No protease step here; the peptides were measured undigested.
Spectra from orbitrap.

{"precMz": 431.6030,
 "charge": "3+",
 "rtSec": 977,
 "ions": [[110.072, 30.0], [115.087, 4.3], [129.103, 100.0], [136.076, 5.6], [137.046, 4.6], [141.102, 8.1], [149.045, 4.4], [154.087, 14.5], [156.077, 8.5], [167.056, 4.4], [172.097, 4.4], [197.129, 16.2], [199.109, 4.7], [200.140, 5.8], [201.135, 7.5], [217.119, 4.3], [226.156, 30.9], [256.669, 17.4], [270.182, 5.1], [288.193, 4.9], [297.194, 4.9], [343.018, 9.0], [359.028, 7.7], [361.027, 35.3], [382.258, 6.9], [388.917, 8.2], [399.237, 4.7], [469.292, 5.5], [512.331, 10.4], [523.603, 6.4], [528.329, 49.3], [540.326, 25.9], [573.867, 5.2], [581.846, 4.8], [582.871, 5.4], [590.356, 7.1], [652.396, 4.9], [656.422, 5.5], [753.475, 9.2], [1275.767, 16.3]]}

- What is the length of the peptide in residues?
  It contains 11 residues.

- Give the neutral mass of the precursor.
  The value is 1291.787 Da, the product of (m/z − 1.00728) and 3.

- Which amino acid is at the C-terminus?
  Glutamine, written Q.

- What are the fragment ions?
  297.194 [internal APK]; 382.258 [internal KPR]; 469.292 [b4]; 512.331 [a5]; 528.329 [y4]; 540.326 [b5]; 573.867 [b10++]; 581.846 [y10-NH3++]; 590.356 [y10++]; 656.422 [y5]; 753.475 [y6]

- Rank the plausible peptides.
  LARQAPKPRKQ
Estimated probability: 0.99
Alternative assignments: -